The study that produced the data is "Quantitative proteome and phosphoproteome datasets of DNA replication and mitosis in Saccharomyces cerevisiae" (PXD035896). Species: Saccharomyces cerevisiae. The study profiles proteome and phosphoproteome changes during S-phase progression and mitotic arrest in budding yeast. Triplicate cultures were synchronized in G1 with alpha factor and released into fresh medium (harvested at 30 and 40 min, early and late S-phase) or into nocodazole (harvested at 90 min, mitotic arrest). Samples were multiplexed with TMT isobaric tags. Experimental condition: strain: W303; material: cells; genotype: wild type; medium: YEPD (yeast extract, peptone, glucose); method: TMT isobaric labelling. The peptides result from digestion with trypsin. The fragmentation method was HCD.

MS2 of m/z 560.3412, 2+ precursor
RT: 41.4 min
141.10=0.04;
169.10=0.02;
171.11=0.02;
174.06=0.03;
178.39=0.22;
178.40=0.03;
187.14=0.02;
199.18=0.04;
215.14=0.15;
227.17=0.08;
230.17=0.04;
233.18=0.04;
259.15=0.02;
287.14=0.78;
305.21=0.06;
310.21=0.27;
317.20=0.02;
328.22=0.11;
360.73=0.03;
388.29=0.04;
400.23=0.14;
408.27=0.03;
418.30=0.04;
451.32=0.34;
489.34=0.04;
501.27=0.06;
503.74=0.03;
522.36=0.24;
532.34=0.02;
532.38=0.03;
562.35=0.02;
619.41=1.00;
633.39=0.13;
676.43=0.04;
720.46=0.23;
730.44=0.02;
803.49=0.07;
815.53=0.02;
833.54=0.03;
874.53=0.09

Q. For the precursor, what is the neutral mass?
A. Applying (m/z − 1.00728) × 2 yields 1118.668 Da.

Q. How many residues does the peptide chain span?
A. The peptide has 7 residues.

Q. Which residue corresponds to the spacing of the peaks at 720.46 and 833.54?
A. For a gap of 113.08, the match is leucine or isoleucine (L/I), with residue mass 113.08.

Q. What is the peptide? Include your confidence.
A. (ac)-MLLTPAK(tmtpro)
Confidence: 0.99

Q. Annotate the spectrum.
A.
619.41	y3
287.14	b2
451.32	y1
522.36	y2
720.46	y4
215.14	int LT
400.23	b3
328.22	int LLT
227.17	int LL
501.27	b4
305.21	whole tag
199.18	int LL-CO
141.10	int PA-CO
360.73	y4(2+)
174.06	b1
408.27	y5-H2O(2+)
833.54	y5
815.53	y5-H2O
187.14	int LT-CO
169.10	int PA
259.15	a2